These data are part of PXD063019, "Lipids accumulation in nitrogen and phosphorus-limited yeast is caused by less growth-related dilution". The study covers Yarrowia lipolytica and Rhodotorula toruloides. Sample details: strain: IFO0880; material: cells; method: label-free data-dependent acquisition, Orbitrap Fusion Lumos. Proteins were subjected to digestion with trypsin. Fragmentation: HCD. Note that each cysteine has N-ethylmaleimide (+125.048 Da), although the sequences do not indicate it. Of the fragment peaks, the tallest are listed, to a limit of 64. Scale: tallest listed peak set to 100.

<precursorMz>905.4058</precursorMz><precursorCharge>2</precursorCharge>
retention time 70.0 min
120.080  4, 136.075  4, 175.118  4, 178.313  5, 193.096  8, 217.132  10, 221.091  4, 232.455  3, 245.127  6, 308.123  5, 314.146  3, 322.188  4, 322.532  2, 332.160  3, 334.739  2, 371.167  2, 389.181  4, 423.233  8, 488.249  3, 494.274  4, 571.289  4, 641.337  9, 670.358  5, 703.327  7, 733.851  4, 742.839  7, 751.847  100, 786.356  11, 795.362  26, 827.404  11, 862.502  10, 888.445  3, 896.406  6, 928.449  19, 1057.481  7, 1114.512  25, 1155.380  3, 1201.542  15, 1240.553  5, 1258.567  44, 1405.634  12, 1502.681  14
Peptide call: GYSPFGSGETGEFATFR
Match confidence: almost certain
Precursor error: -2.0 ppm | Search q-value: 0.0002
Fragment matches:
120.080	imm. F
136.075	imm. Y
175.118	y1+
193.096	a2+
217.132	PF-CO internal
221.091	b2+
245.127	PF internal
308.123	b3+
314.146	SPF-H2O internal
322.188	y2+
332.160	SPF internal
389.181	SPFG internal
423.233	y3+
494.274	y4+
641.337	y5+
703.327	y13++
742.839	y14-H2O++
751.847	y14++
786.356	y15-H2O++
795.362	y15++
827.404	y7+
896.406	precursor-H2O++
928.449	y8+
1057.481	y9+
1114.512	y10+
1201.542	y11+
1240.553	y12-H2O+
1258.567	y12+
1405.634	y13+
1502.681	y14+